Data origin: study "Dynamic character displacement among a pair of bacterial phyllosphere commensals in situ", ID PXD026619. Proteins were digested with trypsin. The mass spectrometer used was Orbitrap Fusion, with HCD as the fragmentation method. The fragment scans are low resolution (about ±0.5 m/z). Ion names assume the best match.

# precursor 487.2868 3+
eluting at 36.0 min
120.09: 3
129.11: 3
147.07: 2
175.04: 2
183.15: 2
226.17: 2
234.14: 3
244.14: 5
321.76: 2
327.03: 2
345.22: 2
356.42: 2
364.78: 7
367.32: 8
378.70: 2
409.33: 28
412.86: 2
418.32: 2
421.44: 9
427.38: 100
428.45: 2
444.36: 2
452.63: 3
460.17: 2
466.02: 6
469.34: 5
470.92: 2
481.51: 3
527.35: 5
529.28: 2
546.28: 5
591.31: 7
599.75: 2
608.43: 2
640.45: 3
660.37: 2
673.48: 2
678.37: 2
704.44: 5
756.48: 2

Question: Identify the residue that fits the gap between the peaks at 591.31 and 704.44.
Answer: Difference 113.13, in line with leucine or isoleucine (L/I) (residue mass 113.08).

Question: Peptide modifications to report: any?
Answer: Yes. Modification list: oxidation on M9.

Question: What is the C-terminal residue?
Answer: The residue is lysine (K).

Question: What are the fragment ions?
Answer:
* 147.07 = y1+ +K
* 345.22 = y3+ +TP
* 591.31 = y5+ +VM(ox)
* 704.44 = y6+ +I
* 409.33 = y7++ +L
* 673.48 = y11++
* 418.32 = b3+ +NFR
* 546.28 = b4+ +K
* 756.48 = b6+ +PL
* 378.70 = b6++
* 129.11 = y1-H2O+
* 234.14 = a2+
* 120.09 = imm F

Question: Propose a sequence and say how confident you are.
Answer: NFRKPLIVM(ox)TPK
Probability correct: 0.99

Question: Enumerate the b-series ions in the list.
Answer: b3, b4 and b6.

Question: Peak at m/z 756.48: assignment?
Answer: m/z 756.48 = b6+; the first 6 residues (NFRKPL), charge 1+.

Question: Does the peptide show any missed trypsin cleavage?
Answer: 1, C-terminal to R3.

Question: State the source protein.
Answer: 2-oxoglutarate dehydrogenase E1 component (HKX05_14810, A0A7Y7UR48, Sphingomonas sanguinis), residues 802 to 813; the same sequence is also encoded elsewhere (other genes: 1).